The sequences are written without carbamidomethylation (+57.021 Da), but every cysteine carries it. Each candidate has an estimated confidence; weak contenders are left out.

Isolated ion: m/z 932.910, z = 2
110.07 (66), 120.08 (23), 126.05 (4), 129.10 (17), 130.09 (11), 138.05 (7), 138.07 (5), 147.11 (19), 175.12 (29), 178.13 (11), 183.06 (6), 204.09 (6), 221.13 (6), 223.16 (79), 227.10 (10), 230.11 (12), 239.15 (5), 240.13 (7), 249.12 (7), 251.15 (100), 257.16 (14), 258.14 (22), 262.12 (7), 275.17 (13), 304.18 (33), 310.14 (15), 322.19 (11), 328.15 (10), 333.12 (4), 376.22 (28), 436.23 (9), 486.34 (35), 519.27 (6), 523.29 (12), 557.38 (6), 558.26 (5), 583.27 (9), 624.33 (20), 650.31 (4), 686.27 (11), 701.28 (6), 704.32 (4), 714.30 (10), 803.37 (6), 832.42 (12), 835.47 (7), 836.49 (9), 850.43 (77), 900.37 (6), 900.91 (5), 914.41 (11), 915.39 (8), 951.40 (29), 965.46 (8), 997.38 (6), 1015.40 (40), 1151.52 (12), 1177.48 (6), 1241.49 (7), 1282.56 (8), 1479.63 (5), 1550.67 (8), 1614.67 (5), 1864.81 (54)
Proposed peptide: HLANM(+15.99)MGEDPETFTQK, probability 99%
Elemental formula: C78H121N21O28S2 | Calculated monoisotopic mass: 1863.8131 Da | Matched intensity: 81% | Bonds covered: 12 of 15 | Neutral mass: 1863.805 Da
What each peak is:
* 110.07 = Imm-H
* 120.08 = Imm-F
* 129.10 = y(1)-18
* 130.09 = y(1)-17
* 147.11 = y(1)
* 221.13 = internal-TF-28
* 223.16 = a(2)
* 227.10 = internal-PE
* 230.11 = internal-TQ
* 249.12 = internal-TF
* 251.15 = b(2)
* 257.16 = y(2)-18
* 258.14 = y(2)-17
* 275.17 = y(2)
* 304.18 = b(3)-18
* 310.14 = internal-PET-18
* 322.19 = b(3)
* 328.15 = internal-PET
* 333.12 = internal-ANM(+15.99)
* 376.22 = y(3)
* 436.23 = b(4)
* 519.27 = b(5)-64
* 523.29 = y(4)
* 583.27 = b(5)
* 624.33 = y(5)
* 650.31 = b(6)-64
* 704.32 = internal-PETFTQ
* 714.30 = b(6)
* 832.42 = y(7)-18
* 850.43 = y(7)
* 900.37 = b(8)
* 900.91 = precursor-64^2
* 951.40 = b(9)-64
* 965.46 = y(8)
* 997.38 = b(9)-18
* 1015.40 = b(9)
* 1151.52 = y(10)
* 1241.49 = b(11)
* 1282.56 = y(11)
* 1479.63 = y(13)-64
* 1550.67 = y(14)-64
* 1614.67 = y(14)
* 1864.81 = precursor

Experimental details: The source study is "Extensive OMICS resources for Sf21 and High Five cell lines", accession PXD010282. The study's record names Spodoptera frugiperda and Trichoplusia ni. The sample: strain: Sf21; material: cells; extract: tryptic peptides, high pH reversed-phase prefractionated; method: MaxQuant Andromeda peak list, HCD FTMS. Peptides were produced with trypsin as the protease. Multiply charged fragments may be listed at their singly charged m/z, since the data were charge-deconvoluted.